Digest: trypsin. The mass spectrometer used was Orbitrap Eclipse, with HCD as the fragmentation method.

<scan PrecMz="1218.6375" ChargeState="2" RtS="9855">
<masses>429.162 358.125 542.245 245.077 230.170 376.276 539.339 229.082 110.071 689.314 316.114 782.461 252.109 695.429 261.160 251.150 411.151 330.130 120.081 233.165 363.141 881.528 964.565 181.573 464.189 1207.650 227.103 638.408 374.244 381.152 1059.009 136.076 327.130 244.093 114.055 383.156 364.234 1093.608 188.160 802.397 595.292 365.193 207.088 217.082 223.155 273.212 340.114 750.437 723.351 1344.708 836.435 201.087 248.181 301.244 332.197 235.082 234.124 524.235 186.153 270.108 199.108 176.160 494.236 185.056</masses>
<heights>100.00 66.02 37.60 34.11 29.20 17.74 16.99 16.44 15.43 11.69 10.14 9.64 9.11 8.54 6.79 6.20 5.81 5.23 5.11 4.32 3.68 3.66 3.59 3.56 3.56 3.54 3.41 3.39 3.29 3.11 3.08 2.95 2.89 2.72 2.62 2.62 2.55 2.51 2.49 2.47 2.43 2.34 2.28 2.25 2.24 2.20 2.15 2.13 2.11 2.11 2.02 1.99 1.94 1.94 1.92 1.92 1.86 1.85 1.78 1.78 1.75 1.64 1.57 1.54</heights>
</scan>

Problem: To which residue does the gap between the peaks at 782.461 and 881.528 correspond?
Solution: The residue mass of valine (V) is 99.068, which matches the gap of 99.067.

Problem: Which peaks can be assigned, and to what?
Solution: 376.276 y1, 539.339 y2, 638.408 y3, 695.429 y4, 782.461 y5, 881.528 y6, 114.055 b1, 229.082 b2, 358.125 b3, 429.162 b4, 542.245 b5, 689.314 b6, 802.397 b7, 964.565 y7-CH4SO, 1093.608 y8-CH4SO, 1207.650 y9-CH4SO, 1344.708 y10-CH4SO, 340.114 b3-H2O, 411.151 b4-H2O, 524.235 b5-H2O, 201.087 a2, 330.130 a3, 217.082 internal-DE-CO, 223.155 internal-LH-CO, 233.165 internal-LF-CO, 244.093 internal-NE, 245.077 internal-DE, 251.150 internal-LH, 252.109 internal-HN, 261.160 internal-LF, 316.114 internal-DEA, 332.197 internal-ALF, 363.141 internal-HNE-H2O, 364.234 internal-LLH, 365.193 internal-LHN, 374.244 internal-LFL, 381.152 internal-HNE, 494.236 internal-LHNE, 110.071 imm(H), 120.081 imm(F), 136.076 imm(Y), 230.170 tag ion

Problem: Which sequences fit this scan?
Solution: (ac)-ADEALFLLLHNEM(ox)VSGVYK(tmt)
Match probability: 0.99

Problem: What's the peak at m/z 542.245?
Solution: That's b5 at m/z 542.245, in other words the first 5 residues (ADEAL), charge 1+.

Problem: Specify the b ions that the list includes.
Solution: b1, b2, b3, b4, b5, b6 and b7.

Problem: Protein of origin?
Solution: Trafficking protein particle complex subunit 6B (Trappc6b, Q9D289), residues 2 to 20.